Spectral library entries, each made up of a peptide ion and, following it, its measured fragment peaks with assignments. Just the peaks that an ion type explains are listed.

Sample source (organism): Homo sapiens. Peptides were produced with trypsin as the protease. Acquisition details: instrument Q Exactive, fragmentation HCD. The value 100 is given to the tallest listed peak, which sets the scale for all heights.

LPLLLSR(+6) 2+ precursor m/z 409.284
164.11 4 y1-NH3
181.14 17 y1
183.15 83 a2
199.18 4 internal LL-CO
211.14 59 b2
227.18 5 internal LL
251.15 4 y2-NH3
268.17 5 y2
324.23 12 b3
352.74 54 y6++
381.26 25 y3
494.34 83 y4
607.42 100 y5
704.48 36 y6
Confidence in the match: very high

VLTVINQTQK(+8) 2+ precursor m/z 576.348
101.07 12 immonium Q
137.12 16 y1-H2O
155.13 25 y1
173.13 29 internal TV-CO
185.17 100 a2
201.12 25 internal TV
213.16 60 b2
296.20 31 b3-H2O
314.21 24 b3
384.23 18 y3
512.29 9 y4
626.34 44 y5
739.42 69 y6
838.49 37 y7
939.54 77 y8
Confidence in the match: very high

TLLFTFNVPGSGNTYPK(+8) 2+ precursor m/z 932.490
120.08 12 immonium F
136.08 7 immonium Y
137.12 8 y1-H2O
155.13 11 y1
187.14 20 a2
197.13 9 b2-H2O
215.14 36 b2
252.18 16 y2
310.21 19 b3-H2O
328.22 15 b3
362.21 7 internal LFT
928.47 100 y9
1027.52 14 y10
1141.56 13 y11
1288.62 8 y12
1389.67 14 y13
Confidence in the match: very high

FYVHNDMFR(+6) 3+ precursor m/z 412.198
104.05 2 immonium M
110.07 32 immonium H
120.08 100 immonium F
136.08 32 immonium Y
181.14 8 y1
209.14 3 internal VH-CO
237.14 9 internal VH
252.11 3 internal HN
283.14 8 a2
311.18 2 y2-NH3
328.21 3 y2
367.13 2 internal HND
400.20 3 internal YVH
404.68 4 y6-NH3++
459.25 9 y3
462.73 4 y7++
544.26 3 y8++
544.76 3 y8++ isotope
574.28 6 y4
671.30 3 y5-NH3
688.32 26 y5
808.36 2 y6-NH3
825.38 14 y6
Confidence in the match: very high